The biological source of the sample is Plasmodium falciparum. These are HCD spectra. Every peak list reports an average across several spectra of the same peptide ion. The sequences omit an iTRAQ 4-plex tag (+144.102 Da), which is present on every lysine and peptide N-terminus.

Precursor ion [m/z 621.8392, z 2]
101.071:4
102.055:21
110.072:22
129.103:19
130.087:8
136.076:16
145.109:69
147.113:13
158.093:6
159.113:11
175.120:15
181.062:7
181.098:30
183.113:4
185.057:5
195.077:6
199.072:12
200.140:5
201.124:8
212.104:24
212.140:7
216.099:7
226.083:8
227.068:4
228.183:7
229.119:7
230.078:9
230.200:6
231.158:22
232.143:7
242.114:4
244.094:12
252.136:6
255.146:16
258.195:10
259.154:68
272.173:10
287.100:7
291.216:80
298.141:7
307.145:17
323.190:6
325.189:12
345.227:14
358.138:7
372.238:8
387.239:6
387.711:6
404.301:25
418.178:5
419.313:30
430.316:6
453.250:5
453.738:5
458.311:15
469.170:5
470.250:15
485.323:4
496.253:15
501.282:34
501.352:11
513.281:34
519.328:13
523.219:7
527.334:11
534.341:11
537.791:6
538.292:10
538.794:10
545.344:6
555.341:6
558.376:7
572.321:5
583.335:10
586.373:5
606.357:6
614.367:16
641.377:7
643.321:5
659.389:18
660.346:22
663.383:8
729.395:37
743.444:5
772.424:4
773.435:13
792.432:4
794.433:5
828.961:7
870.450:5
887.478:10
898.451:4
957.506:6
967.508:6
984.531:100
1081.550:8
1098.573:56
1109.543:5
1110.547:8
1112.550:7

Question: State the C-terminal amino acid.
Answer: Arginine (R).

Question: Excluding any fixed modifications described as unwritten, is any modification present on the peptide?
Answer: The answer is no.

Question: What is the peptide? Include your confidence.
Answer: {"NPNIFPGSPR": "99%"}

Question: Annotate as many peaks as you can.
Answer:
175.120,y1
272.173,y2
513.281,y5
660.346,y6
773.435,y7
887.478,y8
984.531,y9
259.154,b1
470.250,b3
583.335,b4
158.093,y1-NH3
255.146,y2-NH3
496.253,y5-NH3
643.321,y6-NH3
870.450,y8-NH3
967.508,y9-NH3
231.158,a1
555.341,a4
242.114,internal PGS
325.189,internal PNI
145.109,intact tag

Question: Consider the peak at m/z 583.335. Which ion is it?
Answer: The identity of the m/z 583.335 peak is b4: the first 4 residues (NPNI), charge 1+.